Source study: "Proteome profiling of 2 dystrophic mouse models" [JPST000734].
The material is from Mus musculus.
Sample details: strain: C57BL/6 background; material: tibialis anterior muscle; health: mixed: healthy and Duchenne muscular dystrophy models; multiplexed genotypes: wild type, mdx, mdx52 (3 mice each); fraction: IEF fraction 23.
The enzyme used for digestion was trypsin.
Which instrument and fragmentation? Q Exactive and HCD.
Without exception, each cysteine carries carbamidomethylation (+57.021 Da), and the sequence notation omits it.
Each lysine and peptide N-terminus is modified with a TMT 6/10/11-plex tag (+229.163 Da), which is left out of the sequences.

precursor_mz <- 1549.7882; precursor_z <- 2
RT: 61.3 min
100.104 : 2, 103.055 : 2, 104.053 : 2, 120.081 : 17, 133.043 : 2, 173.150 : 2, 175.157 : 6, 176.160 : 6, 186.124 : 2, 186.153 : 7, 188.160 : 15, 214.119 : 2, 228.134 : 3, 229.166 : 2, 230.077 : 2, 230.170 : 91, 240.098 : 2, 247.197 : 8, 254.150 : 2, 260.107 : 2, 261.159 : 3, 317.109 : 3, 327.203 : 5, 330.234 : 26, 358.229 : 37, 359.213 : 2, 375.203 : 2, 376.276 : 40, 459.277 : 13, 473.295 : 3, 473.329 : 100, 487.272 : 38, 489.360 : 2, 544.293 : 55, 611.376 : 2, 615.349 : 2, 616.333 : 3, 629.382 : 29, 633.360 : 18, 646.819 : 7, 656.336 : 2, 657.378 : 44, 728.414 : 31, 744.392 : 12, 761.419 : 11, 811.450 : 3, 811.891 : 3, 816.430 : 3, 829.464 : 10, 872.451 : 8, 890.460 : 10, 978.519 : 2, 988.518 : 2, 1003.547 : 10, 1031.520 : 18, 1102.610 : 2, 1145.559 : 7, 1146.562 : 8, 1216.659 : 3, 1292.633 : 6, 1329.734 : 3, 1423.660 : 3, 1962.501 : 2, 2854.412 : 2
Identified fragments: y1 = 376.276 | y2 = 473.329 | y3 = 633.360 | y4 = 761.419 | y5 = 890.460 | y6 = 1003.547 | y7 = 1102.610 | y8 = 1216.659 | y9 = 1329.734 | b1 = 358.229 | b2 = 487.272 | b3 = 544.293 | b4 = 657.378 | b5 = 728.414 | b6 = 829.464 | b8 = 1031.520 | b9 = 1145.559 | b10 = 1292.633 | y3-18 = 615.349 | y3-17 = 616.333 | y4-17 = 744.392 | y5-18 = 872.451 | b6-18 = 811.450 | a1 = 330.234 | a2 = 459.277 | a4 = 629.382 | internal NV-28 = 186.124 | internal NV = 214.119 | internal LN = 228.134 | internal DN = 230.077 | internal MQ = 260.107 | internal FL = 261.159 | internal SDN = 317.109 | internal LNV = 327.203 | internal FLN = 375.203 | M immonium = 104.053 | F immonium = 120.081 | C(cam) immonium = 133.043 | intact tag = 230.170 | b9 isotope = 1146.562
Likeliest peptide: QEGIATSDNFMQAFLNVLEQCPK
ID confidence: 0.99
Modifications: only the fixed ones
Calculated mass: 3097.5618 Da
Precursor error: +0.0 ppm
Explained intensity: 88%
Cleavages seen: 18 of 22
From protein: Eukaryotic translation initiation factor 4 gamma 2 (Eif4g2, Q62448)
Position in protein: 608-630
Observed mass: 3097.562 Da
Residues the ladder does not order: S7-D8, M11-F14